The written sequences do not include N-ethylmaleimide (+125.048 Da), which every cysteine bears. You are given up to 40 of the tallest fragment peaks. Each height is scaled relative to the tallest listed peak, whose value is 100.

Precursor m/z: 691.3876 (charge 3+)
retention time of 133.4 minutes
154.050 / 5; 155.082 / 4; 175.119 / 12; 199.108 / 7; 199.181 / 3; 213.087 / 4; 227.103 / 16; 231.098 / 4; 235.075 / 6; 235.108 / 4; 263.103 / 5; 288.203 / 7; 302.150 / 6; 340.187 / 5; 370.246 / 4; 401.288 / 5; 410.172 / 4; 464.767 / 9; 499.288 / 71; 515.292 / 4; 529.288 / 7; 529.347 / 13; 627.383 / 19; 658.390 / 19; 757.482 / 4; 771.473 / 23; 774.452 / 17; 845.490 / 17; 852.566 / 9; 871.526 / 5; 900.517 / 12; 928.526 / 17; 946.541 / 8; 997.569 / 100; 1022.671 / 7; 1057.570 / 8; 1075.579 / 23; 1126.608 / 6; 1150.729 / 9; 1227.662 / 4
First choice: KIQSGLFATEPELEQLIR
Probability correct: 99%
Next best: -
Calculated monoisotopic mass: 2071.1314 Da
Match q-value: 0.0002
Observed mass: 2071.141 Da
Order not shown by the fragments: K1-Q3, S4-L6
Assigned peaks: 175.119 y(1); 288.203 y(2); 401.288 y(3); 529.347 y(4); 658.390 y(5); 771.473 y(6); 900.517 y(7); 997.569 y(8); 499.288 y(8) 2+; 1126.608 y(9); 1227.662 y(10); 370.246 b(3); 627.383 b(6); 774.452 b(7); 845.490 b(8); 946.541 b(9); 1075.579 b(10); 928.526 b(9)-H2O; 464.767 b(9)-H2O 2+; 1057.570 b(10)-H2O; 529.288 b(10)-H2O 2+; 199.108 int EP-CO; 213.087 int TE-H2O; 227.103 int EP; 231.098 int TE; 340.187 int PEL

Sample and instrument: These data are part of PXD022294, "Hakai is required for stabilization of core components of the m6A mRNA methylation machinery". The biological source of the sample is Drosophila melanogaster. Conditions of this sample: strain: S2R+; material: cells; silac mix: Hakai knockdown (heavy) vs lacZ control knockdown (light), forward. Proteins were proteolysed with trypsin. Spectra from Q Exactive Plus, fragmentation method HCD.